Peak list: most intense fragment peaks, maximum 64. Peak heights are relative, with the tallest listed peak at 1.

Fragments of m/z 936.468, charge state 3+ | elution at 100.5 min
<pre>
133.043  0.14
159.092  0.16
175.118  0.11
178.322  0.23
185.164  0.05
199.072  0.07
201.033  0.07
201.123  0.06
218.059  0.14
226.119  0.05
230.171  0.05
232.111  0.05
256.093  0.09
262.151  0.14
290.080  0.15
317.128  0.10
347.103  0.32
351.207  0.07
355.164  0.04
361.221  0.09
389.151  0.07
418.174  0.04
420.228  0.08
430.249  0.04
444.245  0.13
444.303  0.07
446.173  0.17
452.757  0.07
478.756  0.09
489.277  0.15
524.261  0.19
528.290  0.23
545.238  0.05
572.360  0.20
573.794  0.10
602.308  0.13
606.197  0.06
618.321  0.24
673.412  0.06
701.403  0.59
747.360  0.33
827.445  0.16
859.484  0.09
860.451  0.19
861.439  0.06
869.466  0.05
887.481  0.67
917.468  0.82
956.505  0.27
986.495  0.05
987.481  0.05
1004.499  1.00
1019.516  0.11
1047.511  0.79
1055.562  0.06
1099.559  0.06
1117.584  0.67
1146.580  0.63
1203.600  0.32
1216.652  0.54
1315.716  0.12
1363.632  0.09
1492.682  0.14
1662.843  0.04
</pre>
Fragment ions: 175.12 y1+ +R, 262.15 y2+ +S, 361.22 y3+ +V, 489.28 y4+ +Q, 618.32 y5+ +E, 747.36 y6+ +E, 860.45 y7+ +I, 917.47 y8+ +G, 1004.50 y9+ +S, 1117.58 y10+ +L, 1216.65 y11+ +V, 1315.72 y12+ +V, 444.30 b2+ +[+229.1629]-TL, 572.36 b3+ +Q, 701.40 b4+ +E, 887.48 b5+ +W, 1047.51 b6+ +C[+57.0215], 1146.58 b7+ +V, 1203.60 b8+ +G, 1363.63 b9+ +C[+57.0215], 1492.68 b10+ +E, 986.50 y9-H2O+, 987.48 y9-NH3+, 869.47 b5-H2O+, 673.41 a4+, 859.48 a5+, 1019.52 a6+, 201.12 int LS, 218.06 int GC[+57.0215], 290.08 int C[+57.0215]E, 317.13 int C[+57.0215]VG, 347.10 int GC[+57.0215]E, 389.15 int C[+57.0215]EV, 446.17 int VGC[+57.0215]E, 133.04 Imm-C(cam), 159.09 Imm-W, 230.17 whole tag
Matches:
  [+229.1629]-TLQEWC[+57.0215]VGC[+57.0215]EVVLSGIEEQVSR (confidence 99%)
PTMs: a TMT 6/10/11-plex tag on the N-terminus, carbamidomethylation on C6 and carbamidomethylation on C9
Formula: C117[13C]4H196N31[15N]O40S2
Intensity explained: 79%
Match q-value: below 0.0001
Protein match: COP9 signalosome complex subunit 7a (COPS7A, Q9UBW8)
Protein's organism: Homo sapiens
Observed mass: 2806.382 Da

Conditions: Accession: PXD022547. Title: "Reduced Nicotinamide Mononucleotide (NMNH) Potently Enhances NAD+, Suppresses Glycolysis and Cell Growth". Sampled organism(s): Homo sapiens. Sample conditions: material: cultured cells. Enzyme: trypsin. The spectra come from Orbitrap Fusion Lumos, and fragmentation was by HCD.